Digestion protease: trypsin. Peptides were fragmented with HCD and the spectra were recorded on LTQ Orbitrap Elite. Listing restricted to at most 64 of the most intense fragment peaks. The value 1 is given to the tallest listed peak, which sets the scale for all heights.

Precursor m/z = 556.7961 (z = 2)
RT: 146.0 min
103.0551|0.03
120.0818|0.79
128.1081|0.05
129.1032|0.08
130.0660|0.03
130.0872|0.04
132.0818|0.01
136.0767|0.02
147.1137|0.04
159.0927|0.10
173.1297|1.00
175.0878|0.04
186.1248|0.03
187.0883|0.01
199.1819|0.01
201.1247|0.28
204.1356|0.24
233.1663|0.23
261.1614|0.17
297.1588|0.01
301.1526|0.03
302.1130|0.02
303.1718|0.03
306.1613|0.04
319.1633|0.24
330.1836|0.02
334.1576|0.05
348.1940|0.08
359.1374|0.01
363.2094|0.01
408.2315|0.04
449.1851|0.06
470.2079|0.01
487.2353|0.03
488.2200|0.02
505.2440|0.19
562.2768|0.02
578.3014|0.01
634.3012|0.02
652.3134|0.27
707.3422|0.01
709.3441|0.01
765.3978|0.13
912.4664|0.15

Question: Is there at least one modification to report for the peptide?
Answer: None to report.

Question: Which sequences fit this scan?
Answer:
  SLFLFWDGK - high

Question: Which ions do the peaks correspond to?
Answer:
imm(F) 120.0818
y1-H2O 129.1032
y1-NH3 130.0872
y1 147.1137
imm(W) 159.0927
a2 173.1297
y2-H2O 186.1248
b2 201.1247
y2 204.1356
int(LF-CO) 233.1663
int(LF) 261.1614
y3-H2O 301.1526
int(WD) 302.1130
int(FW-CO) 306.1613
y3 319.1633
b3-H2O 330.1836
int(FW) 334.1576
b3 348.1940
int(WDG) 359.1374
int(FLF) 408.2315
int(FWD) 449.1851
y4-H2O 487.2353
y4-NH3 488.2200
y4 505.2440
y5-H2O 634.3012
y5 652.3134
y6 765.3978
y7 912.4664